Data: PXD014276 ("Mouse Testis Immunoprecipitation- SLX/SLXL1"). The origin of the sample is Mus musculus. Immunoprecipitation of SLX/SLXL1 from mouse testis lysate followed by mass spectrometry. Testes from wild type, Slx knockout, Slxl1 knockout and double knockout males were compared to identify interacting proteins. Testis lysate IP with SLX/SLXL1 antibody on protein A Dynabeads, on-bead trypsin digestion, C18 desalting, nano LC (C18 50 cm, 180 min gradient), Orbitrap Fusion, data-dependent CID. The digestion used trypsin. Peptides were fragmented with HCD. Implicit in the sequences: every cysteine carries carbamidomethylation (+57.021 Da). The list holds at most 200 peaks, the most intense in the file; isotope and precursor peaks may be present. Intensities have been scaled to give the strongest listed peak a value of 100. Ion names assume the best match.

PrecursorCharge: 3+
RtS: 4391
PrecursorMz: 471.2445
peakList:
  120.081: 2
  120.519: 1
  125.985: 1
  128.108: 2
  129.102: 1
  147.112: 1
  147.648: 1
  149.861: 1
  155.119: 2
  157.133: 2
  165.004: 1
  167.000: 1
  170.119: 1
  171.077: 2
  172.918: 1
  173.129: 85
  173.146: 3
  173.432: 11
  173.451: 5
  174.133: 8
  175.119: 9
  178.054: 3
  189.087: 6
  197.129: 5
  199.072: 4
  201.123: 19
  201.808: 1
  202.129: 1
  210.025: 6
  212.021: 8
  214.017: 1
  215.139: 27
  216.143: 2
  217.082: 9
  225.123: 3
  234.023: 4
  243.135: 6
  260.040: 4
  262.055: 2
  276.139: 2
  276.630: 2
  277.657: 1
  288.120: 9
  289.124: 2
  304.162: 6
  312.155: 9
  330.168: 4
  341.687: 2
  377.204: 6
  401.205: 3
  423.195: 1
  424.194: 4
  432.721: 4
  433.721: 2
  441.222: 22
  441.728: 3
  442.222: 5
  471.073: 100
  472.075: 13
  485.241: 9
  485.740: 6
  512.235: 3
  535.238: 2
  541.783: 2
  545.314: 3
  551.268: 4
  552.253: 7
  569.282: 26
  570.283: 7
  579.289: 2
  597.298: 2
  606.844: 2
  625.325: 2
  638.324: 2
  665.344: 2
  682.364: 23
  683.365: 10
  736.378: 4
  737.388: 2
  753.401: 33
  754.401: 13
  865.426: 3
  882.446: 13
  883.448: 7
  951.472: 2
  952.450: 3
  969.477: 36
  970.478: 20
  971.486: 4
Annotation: 175.119: y1 | 304.162: y2 | 441.222: y3 | 569.282: y4 | 682.364: y5 | 341.687: y5(2+) | 753.401: y6 | 377.204: y6(2+) | 882.446: y7 | 969.477: y8 | 485.241: y8(2+) | 541.783: y9(2+) | 201.123: b2 | 330.168: b3 | 424.194: y3-NH3 | 551.268: y4-H2O | 552.253: y4-NH3 | 276.139: y4-H2O(2+) | 276.630: y4-NH3(2+) | 665.344: y5-NH3 | 736.378: y6-NH3 | 865.426: y7-NH3 | 432.721: y7-H2O(2+) | 951.472: y8-H2O | 952.450: y8-NH3 | 597.298: y10-H2O(2+) | 312.155: b3-H2O | 173.129: a2 | 189.087: int(SE-CO) | 199.072: int(SE-H2O) | 215.139: int(LE-CO) | 217.082: int(SE) | 225.123: int(LE-H2O) | 243.135: int(LE) | 288.120: int(SEA) | 401.205: int(LSEA) | 202.129: b2 13C | 216.143: int(LE-CO) 13C | 289.124: int(SEA) 13C | 442.222: y3 13C | 485.740: y8(2+) 13C | 570.283: y4 13C | 683.365: y5 13C | 737.388: y6-NH3 13C | 754.401: y6 13C | 883.448: y7 13C | 970.478: y8 13C | 971.486: y8 13C2
Possible sequences:
1. SLELSEALQHER (0.99)
PTMs: none | Calculated mass: 1410.7103 Da | Share of listed intensity explained: 69% | Source protein: Pericentrin (Pcnt, P48725) | Protein positions: 2395-2406 | Organism: Mus musculus | Stretches of unproven order: S1-L2